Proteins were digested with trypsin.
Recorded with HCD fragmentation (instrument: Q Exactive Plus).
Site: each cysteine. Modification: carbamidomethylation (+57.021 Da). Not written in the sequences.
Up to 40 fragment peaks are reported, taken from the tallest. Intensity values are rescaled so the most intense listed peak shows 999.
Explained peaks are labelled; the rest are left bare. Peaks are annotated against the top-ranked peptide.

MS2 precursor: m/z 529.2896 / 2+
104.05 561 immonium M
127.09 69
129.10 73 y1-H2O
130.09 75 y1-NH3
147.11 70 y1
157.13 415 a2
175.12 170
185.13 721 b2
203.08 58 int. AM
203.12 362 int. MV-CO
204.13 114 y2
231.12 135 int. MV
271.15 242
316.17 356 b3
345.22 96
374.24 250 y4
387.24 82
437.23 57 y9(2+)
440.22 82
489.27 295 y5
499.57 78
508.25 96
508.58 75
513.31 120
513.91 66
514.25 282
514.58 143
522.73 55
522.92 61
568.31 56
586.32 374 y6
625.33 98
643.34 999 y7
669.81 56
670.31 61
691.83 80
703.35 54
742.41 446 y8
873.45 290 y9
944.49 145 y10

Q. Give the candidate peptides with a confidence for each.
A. LAMVGPN[Deamidated]GIGK (prob. 99%)

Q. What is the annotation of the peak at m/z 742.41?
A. Identity of m/z 742.41: y8 - the last 8 residues (VGPNGIGK), charge 1+.

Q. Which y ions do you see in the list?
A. y1, y2, y4, y5, y6, y7, y8, y9 and y10.

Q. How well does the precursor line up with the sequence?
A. The calculated m/z comes out at 529.2892, for an error of +0.8 ppm.